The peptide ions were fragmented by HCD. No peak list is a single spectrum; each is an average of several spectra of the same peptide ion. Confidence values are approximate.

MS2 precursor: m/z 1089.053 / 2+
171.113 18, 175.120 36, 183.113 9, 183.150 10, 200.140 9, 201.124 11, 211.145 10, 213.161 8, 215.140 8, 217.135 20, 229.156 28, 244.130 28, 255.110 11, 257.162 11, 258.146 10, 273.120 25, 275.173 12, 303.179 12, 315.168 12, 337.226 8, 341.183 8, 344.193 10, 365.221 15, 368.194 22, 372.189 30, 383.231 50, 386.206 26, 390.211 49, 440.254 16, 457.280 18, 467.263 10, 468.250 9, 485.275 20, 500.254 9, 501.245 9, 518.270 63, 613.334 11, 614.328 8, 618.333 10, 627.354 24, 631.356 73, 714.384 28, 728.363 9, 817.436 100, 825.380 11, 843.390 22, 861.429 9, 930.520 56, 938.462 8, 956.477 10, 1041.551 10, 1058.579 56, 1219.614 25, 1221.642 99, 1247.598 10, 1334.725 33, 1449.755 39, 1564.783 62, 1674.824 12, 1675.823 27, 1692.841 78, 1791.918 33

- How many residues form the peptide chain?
  Residue count: 18.

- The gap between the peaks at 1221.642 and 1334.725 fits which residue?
  Measured gap 113.083 versus residue mass 113.084: a match to leucine or isoleucine (L/I).

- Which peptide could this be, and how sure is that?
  {"IGSQVQDDIYQLWLQSQR": "firm, 99%"}

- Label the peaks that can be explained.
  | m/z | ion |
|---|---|
| 817.436 | y6 |
| 1221.642 | y9 |
| 1692.841 | y13 |
| 631.356 | y5 |
| 518.270 | y4 |
| 1564.783 | y12 |
| 930.520 | y7 |
| 1058.579 | y8 |
| 390.211 | y3 |
| 1449.755 | y11 |
| 175.120 | y1 |
| 1791.918 | y14 |
| 1334.725 | y10 |
| 372.189 | internal GSQV |
| 1675.823 | y13-NH3 |
| 386.206 | b4 |
| 1219.614 | a11 |
| 273.120 | internal GSQ |
| 843.390 | b8 |
| 368.194 | b4-H2O |
| 485.275 | b5 |
| 171.113 | b2 |
| 457.280 | a5 |
| 1674.824 | y13-H2O |
| 303.179 | y2 |
| 315.168 | internal SQV |
| 825.380 | b8-H2O |
| 613.334 | b6 |
| 255.110 | internal GSQ-H2O |
| 1041.551 | y8-NH3 |
| 467.263 | b5-H2O |
| 956.477 | b9 |
| 258.146 | b3 |
| 1247.598 | b11 |
| 501.245 | y4-NH3 |
| 728.363 | b7 |
| 500.254 | y4-H2O |
| 468.250 | b5-NH3 |
| 938.462 | b9-H2O |
| 614.328 | y5-NH3 |

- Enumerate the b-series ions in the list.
  b2, b3, b4, b5, b6, b7, b8, b9 and b11.

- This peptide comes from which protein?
  Putative cellulose biosynthesis protein BcsQ (bcsQ, P37655), residues 167 to 184.

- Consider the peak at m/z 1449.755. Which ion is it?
  Ion y11 is the peak at m/z 1449.755: the last 11 residues (DIYQLWLQSQR), charge 1+.

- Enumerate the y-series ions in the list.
  y1, y2, y3, y4, y5, y6, y7, y8, y9, y10, y11, y12, y13 and y14.